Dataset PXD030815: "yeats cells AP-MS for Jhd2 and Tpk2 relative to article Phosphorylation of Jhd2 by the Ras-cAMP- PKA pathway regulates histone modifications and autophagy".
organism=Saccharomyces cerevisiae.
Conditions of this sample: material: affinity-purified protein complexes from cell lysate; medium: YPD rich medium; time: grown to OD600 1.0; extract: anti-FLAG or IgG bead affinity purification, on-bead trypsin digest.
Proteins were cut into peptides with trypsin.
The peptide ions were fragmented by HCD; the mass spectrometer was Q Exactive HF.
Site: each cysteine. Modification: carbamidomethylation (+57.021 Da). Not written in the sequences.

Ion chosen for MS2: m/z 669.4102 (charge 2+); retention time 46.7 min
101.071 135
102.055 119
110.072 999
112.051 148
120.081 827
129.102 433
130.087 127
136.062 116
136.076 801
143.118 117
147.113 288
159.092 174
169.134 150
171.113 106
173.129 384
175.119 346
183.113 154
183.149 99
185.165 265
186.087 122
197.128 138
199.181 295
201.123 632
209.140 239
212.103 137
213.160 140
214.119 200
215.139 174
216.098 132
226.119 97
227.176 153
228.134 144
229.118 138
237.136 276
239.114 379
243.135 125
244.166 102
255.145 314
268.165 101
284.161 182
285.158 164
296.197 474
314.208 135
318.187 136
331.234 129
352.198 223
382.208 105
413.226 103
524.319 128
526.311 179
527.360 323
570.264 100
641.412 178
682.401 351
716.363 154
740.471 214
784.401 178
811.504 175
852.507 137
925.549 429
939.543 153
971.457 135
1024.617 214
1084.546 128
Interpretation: ISIVNAVNPVAIK
Estimated probability: 0.99
Formula: C61H108N16O17
Monoisotopic mass: 1336.8078 Da
Precursor error: -1.5 ppm
Intensity explained: 31%
Cleavages seen: 8 of 12
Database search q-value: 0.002
Protein: Elongation factor 3A (YEF3, P16521)
Residues: 115-127
Organism: Saccharomyces cerevisiae
Precursor neutral mass: 1336.806 Da
Residues the ladder does not order: I1-S2, V7-N8, P9-V10, A11-I12
Peak assignments: 147.113 y1; 331.234 y3; 527.360 y5; 740.471 y7; 811.504 y8; 925.549 y9; 1024.617 y10; 201.123 b2; 314.208 b3; 129.102 y1-H2O; 130.087 y1-NH3; 183.113 b2-H2O; 296.197 b3-H2O; 173.129 a2; 268.165 int. PVA; 285.158 int. VNA; 382.208 int. AVNP